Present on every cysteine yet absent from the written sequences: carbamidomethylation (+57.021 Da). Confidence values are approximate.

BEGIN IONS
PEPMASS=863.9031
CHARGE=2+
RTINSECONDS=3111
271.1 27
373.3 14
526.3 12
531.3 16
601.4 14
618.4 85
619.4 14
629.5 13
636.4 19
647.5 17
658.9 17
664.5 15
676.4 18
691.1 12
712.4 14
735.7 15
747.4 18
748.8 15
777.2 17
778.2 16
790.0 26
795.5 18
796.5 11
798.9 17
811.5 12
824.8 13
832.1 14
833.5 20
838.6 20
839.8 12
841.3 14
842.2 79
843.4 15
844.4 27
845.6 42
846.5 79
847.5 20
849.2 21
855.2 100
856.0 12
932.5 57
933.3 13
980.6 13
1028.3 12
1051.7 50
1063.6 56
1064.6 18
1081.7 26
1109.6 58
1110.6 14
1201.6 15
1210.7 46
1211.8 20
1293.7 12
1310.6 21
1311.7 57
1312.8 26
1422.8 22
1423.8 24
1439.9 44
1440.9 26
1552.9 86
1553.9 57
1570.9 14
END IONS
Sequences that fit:
1) MRQTFMANESNIER 0.99
Chemical formula: C70H115N23O24S2; Calculated mass: 1725.7927 Da; Mass error: -0.6 ppm; Matched intensity: 59%; Bonds covered: 11 of 13; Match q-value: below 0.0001
Peak annotations:
y4 531.3
y5 618.4
y6 747.4
y8 932.5
y9 1063.6
y10 1210.7
y11 1311.7
y12 1439.9
b5 664.5
b6 795.5
b8 980.6
b9 1109.6
b11 1310.6
b12 1423.8
b13 1552.9
y5-NH3 601.4
y7-NH3 844.4
y12-NH3 1422.8
b2-NH3 271.1
a5 636.4
b11-NH3 or y11-H2O 1293.7
p-H2O++ 855.2
y5 M+1 619.4
b6 M+1 796.5
y8 M+1 933.3
y9 M+1 1064.6
b9 M+1 1110.6
y10 M+1 1211.8
y11 M+1 1312.8
y12 M+1 1440.9
b13 M+1 1553.9

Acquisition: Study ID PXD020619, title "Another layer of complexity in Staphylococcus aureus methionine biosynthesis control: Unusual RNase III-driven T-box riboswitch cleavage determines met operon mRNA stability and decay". Taxonomy: Staphylococcus aureus subsp. aureus str. Newman. Digestion enzyme: trypsin. MS/MS fragmentation: CID. Fragment masses are of low resolution, good to about 0.5 m/z.